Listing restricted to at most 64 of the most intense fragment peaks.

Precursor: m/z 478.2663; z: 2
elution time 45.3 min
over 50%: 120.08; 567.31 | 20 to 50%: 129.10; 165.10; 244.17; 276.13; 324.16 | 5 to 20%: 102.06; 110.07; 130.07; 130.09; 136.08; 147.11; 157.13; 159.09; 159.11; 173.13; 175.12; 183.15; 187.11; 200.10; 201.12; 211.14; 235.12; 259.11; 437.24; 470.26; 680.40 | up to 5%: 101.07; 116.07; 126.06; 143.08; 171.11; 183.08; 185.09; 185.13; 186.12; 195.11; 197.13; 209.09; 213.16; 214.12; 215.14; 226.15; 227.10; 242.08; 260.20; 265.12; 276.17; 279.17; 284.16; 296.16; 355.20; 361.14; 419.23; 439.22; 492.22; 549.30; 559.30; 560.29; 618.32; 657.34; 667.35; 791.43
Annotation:
- immonium Q, 101.07
- immonium E, 102.06
- immonium F, 120.08
- y1-H2O, 129.10
- y1-NH3, 130.09
- y1, 147.11
- int. LP-CO, 183.15
- int. PP, 195.11
- int. PE-H2O, 209.09
- int. LP, 211.14
- y2-H2O, 226.15
- int. PE, 227.10
- y2, 244.17
- b2-NH3, 259.11
- b2, 276.13
- y5++, 284.16
- int. PPE, 324.16
- y3-H2O, 355.20
- int. LPPE, 437.24
- y4, 470.26
- y5-H2O, 549.30
- y5, 567.31
- y6, 680.40
- y7-NH3, 791.43
Match: FQLPPEPK, 99%
PTMs: none
Formula: C46H70N10O12
Mass error: +0.6 ppm
Matched intensity: 62%
Bond coverage: 5 of 7
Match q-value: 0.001
Measured neutral mass: 954.518 Da
Order not shown by the fragments: F1-Q2, P5-E6

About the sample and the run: The biological material was derived from Drosophila melanogaster. Cleavage enzyme: trypsin. Spectra were recorded on Q Exactive using HCD fragmentation.